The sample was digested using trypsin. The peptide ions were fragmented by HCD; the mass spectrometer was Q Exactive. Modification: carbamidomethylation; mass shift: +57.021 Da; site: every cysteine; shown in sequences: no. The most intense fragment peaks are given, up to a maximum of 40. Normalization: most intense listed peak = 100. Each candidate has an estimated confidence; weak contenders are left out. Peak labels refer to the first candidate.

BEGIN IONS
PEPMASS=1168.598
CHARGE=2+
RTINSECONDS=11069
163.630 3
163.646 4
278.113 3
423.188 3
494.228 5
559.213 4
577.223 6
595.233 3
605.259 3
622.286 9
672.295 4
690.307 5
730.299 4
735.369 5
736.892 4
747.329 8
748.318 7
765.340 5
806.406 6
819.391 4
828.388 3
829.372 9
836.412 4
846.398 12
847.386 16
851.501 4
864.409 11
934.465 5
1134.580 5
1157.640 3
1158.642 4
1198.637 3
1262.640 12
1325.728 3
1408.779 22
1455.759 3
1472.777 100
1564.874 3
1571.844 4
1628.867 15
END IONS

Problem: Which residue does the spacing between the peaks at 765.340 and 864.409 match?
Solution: Peak-to-peak difference 99.069; matches valine (V), residue mass 99.068.

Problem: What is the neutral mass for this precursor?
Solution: It is 2335.181 Da, since (m/z − 1.00728) × 2 gives that value.

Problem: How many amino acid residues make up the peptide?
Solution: Residues: 22.

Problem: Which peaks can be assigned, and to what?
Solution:
* 423.188 = y3 +M[Oxidation]KE
* 494.228 = y4 +A
* 622.286 = y5 +Q
* 735.369 = y6 +I
* 806.406 = y7 +A
* 934.465 = y8 +Q
* 1134.580 = y10 +TV
* 1262.640 = y12 +GA
* 1472.777 = y14 +PI
* 736.892 = y14²⁺
* 1571.844 = y15 +V
* 1628.867 = y16 +G
* 595.233 = b5
* 765.340 = b7 +LG
* 864.409 = b8 +V
* 605.259 = y5-NH3
* 1198.637 = y12-CH4SO
* 1408.779 = y14-CH4SO
* 1455.759 = y14-NH3
* 1564.874 = y16-CH4SO
* 577.223 = b5-H2O
* 690.307 = b6-H2O
* 747.329 = b7-H2O
* 748.318 = b7-NH3
* 846.398 = b8-H2O
* 847.386 = b8-NH3
* 836.412 = a8
* 278.113 = internal-YN

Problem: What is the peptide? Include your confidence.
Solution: ETYNSLGVPIGATVQAIQAM[Oxidation]KE
Estimated confidence: 0.99
Close rivals: n/a

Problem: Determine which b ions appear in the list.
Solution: b5, b7 and b8.